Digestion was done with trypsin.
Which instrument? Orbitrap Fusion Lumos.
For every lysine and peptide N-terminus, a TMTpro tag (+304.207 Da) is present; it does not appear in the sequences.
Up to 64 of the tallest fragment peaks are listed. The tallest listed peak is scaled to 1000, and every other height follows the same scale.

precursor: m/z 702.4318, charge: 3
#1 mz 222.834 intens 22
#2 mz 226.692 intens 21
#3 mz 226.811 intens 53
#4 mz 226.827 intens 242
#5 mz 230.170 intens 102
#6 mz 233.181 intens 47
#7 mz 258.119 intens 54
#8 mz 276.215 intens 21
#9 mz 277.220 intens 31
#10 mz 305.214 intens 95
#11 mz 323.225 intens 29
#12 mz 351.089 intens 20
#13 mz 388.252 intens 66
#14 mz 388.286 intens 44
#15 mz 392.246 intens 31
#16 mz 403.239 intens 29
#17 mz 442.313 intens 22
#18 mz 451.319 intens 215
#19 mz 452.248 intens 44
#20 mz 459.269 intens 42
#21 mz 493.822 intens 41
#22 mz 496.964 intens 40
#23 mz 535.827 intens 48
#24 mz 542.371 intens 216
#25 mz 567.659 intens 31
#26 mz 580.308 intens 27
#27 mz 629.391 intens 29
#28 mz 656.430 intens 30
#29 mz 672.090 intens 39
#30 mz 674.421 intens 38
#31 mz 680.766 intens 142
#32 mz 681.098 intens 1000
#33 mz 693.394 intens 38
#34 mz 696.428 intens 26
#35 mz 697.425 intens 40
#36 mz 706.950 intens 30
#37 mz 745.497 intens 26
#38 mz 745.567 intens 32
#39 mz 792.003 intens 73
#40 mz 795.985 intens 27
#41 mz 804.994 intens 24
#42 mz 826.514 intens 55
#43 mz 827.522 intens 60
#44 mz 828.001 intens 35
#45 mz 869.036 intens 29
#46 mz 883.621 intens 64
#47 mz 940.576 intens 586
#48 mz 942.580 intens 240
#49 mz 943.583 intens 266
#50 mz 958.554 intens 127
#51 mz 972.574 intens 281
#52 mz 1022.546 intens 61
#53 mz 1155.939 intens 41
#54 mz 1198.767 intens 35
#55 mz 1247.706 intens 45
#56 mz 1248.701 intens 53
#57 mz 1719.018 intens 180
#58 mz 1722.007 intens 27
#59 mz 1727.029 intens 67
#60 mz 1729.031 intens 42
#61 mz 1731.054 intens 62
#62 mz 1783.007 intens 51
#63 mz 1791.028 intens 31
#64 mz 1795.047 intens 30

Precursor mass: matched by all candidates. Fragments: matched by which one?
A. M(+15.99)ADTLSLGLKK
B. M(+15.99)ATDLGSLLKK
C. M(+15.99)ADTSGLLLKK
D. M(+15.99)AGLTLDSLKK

M(+15.99)AGLTLDSLKK, option D.

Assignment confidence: 99%
Fragment ions: 451.32 y1 | 883.62 y2 | 442.31 y2^2 | 542.37 y4^2 | 1198.77 y5 | 656.43 y6^2 | 706.95 y7^2 | 792.00 y9^2 | 827.52 y10^2 | 452.25 b1 | 580.31 b3 | 693.39 b4 | 1022.55 b7 | 629.39 b4-64 | 958.55 b7-64 | 681.10 precursor-64^3 | 696.43 precursor-18^3 | 305.21 cleaved tag